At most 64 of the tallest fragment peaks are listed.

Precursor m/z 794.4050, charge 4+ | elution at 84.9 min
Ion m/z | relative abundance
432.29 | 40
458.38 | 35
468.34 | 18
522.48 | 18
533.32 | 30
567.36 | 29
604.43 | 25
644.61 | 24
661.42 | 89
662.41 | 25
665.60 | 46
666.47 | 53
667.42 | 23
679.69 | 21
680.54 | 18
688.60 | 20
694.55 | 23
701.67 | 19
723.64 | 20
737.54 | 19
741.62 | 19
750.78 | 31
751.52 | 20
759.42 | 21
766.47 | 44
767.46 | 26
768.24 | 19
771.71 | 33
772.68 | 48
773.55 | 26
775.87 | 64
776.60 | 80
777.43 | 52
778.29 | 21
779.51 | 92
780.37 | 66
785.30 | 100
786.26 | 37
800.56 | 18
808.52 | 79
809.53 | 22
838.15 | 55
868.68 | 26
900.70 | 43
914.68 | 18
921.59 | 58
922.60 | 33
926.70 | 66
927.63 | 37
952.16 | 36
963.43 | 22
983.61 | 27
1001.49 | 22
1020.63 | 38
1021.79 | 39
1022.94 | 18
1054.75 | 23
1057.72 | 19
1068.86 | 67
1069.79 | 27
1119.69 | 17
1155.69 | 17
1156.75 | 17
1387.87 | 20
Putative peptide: ALEAANMTIEDIDLVEANEAFAAQSVAVIR (90%)
Modifications: none; Elemental formula: C137H224N36O48S; Calculated mass: 3173.5914 Da; Error: -0.2 ppm; Bond coverage: 9 of 29; Protein match: Acetyl-CoA acetyltransferase (thlA, Q18AR0); Residues: 299-328; Organism: Clostridioides difficile; Measured neutral mass: 3173.591 Da
Assignments:
y4	458.38
y6	644.61
y13^2	688.60
y7	772.68
y7 13C	773.55
b15^2	800.56
y16^2	838.15
b17^2	900.70
y9	914.68
y18^2	952.16
b19^2	1021.79

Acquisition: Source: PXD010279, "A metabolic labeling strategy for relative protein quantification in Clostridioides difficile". The sample material stems from Clostridioides difficile 630. Experimental condition: strain: 630Δerm; material: cells; extract: cytosolic protein fraction; medium: brain heart infusion (BHI) complex medium; time: late exponential phase; internal standard: 15N-labelled cells grown on 15N-CDCM. The peptides come from proteins digested with trypsin. Precursors were fragmented using CID; instrument: LTQ Orbitrap Velos. The fragment scans are low resolution (about ±0.5 m/z).